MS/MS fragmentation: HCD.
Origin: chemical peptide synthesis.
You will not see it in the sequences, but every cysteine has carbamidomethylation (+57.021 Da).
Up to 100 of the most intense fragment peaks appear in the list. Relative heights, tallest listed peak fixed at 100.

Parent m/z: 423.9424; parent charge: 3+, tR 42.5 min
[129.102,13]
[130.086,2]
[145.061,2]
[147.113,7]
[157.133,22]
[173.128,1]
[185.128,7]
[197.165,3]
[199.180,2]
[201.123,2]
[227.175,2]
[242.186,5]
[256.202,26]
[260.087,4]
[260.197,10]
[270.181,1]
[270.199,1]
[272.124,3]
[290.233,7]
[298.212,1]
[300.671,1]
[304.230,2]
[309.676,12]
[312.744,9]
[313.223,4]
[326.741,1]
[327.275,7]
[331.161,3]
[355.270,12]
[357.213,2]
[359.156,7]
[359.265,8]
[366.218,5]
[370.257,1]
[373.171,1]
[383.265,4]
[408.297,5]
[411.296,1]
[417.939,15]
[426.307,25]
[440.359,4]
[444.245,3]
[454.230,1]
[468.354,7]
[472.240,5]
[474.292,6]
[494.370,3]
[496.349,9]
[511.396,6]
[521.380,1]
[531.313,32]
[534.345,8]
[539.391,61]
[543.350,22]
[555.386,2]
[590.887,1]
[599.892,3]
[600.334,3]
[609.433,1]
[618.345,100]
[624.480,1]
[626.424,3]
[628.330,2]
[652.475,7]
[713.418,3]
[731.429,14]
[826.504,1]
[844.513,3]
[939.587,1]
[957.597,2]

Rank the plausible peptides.
AIKLILSGDVLK [confident, 99%]

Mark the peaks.
129.102: y1-H2O+ | 130.086: y1-NH3+ | 145.061: int(SG) | 147.113: y1+ | 157.133: a2+ | 173.128: int(LS-CO) | 185.128: b2+ | 199.180: int(LI-CO) | 201.123: int(LS) | 227.175: int(LI) | 242.186: y2-H2O+ | 260.087: int(SGD) | 260.197: y2+ | 270.199: b5++ | 272.124: int(GDV) | 300.671: y6-H2O++ | 309.676: y6++ | 313.223: b3+ | 326.741: b6++ | 355.270: int(IKL) | 357.213: y7-H2O++ | 359.156: int(SGDV) | 359.265: y3+ | 366.218: y7++ | 370.257: b7++ | 373.171: int(LSGD) | 408.297: b4-H2O+ | 417.939: precursor-H2O+++ | 426.307: b4+ | 468.354: int(IKLI) | 474.292: y4+ | 511.396: a5+ | 521.380: b5-H2O+ | 531.313: y5+ | 534.345: y10-H2O++ | 539.391: b5+ | 543.350: y10++ | 590.887: y11-H2O++ | 599.892: y11++ | 600.334: y6-H2O+ | 618.345: y6+ | 624.480: a6+ | 652.475: b6+ | 713.418: y7-H2O+ | 731.429: y7+ | 826.504: y8-H2O+ | 844.513: y8+ | 939.587: y9-H2O+ | 957.597: y9+

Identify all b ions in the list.
b2, b3, b4, b5, b6 and b7.

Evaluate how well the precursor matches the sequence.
-1.1 ppm, based on a calculated m/z of 423.9429.

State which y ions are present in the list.
y1, y2, y3, y4, y5, y6, y7, y8, y9, y10 and y11.

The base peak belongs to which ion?
The ion y6+ accounts for m/z 618.345: the last 6 residues (SGDVLK), charge 1+.